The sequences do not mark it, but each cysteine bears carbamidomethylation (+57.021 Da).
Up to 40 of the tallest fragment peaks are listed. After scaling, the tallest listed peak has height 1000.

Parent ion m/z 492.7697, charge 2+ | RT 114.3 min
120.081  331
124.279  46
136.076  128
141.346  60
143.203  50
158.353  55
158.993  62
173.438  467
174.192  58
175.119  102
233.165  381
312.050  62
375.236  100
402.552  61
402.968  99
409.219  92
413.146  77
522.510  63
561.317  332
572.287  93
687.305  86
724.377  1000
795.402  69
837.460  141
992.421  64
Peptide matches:
#1 FIYWSLR: firm, 99%
Molecular formula: C50H69N11O10
Precursor error: +2.0 ppm
Bond coverage: 5 of 6
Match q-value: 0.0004
Order not fixed by the main ion series: S5-L6
Fragment matches: 120.081 (Imm-F); 136.076 (Imm-Y); 175.119 (y1); 233.165 (a2); 375.236 (y3); 561.317 (y4); 724.377 (y5); 837.460 (y6)

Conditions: This one is from Mus musculus. The sample: material: testis lysate; treatment: SLX/SLXL1 antibody immunoprecipitation. Enzyme: trypsin. Fragmentation method: HCD.